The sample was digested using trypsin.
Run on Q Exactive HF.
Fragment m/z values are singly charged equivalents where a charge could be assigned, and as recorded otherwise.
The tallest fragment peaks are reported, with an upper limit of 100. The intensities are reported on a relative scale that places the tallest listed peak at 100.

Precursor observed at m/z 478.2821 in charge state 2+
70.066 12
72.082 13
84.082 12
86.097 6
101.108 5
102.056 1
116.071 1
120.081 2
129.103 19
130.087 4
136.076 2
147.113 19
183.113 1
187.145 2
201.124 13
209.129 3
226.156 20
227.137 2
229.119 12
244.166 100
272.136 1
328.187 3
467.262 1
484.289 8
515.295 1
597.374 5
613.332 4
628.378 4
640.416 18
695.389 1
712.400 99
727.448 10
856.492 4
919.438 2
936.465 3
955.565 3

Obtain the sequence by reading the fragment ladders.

Precursor m/z 478.2821 at 2+ works out to 954.550 Da neutral mass.

y ladder, starting at 19.018 for water plus a proton, read from the C-terminus:
y1 147.113: +128.095 = K
y2 244.166: +97.053 = P
y4 515.295: +271.129 = a gap that may be D + R (this step gives no order)
y5 628.378: +113.083 = L/I
y6 727.448: +99.070 = V
y7 856.492: +129.044 = E
What is left from the last y ion to MH+: 99.06 = V

b ladder from the N-terminus, baseline proton = 1.007:
b2 229.119: +228.112 = a gap that may be D + L/I, or E + V, or M + P (this step gives no order)
b3 328.187: +99.068 = V
b5 597.374: +269.187 = a gap that may be L/I + R (this step gives no order)
b6 712.400: +115.026 = D
Last b -> MH+ - H2O (whole peptide): 225.15 = a gap that may be K + P (this step gives no order)

The complement of y 515.295 lies 156.10 from b 597.374: R

This spectrum was matched to VEVLRDPK, which has a computed mass of 954.550 Da. The masses do not tell L from I, so that choice is not read from the ladders.

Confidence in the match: firm, 99%
Labelled peaks: P immonium at 70.066, V immonium at 72.082, K-NH3 immonium at 84.082, L/I immonium at 86.097, K immonium at 101.108, E immonium at 102.056, y1-H2O at 129.103, y1-NH3 at 130.087, y1 at 147.113, a2 at 201.124, y2-H2O at 226.156, y2-NH3 at 227.137, b2 at 229.119, y2 at 244.166, RD internal at 272.136, b3 at 328.187, VLRD internal at 484.289, y4 at 515.295, b5 at 597.374, y5 at 628.378, b6 at 712.400, y6 at 727.448, y7 at 856.492, parent at 955.565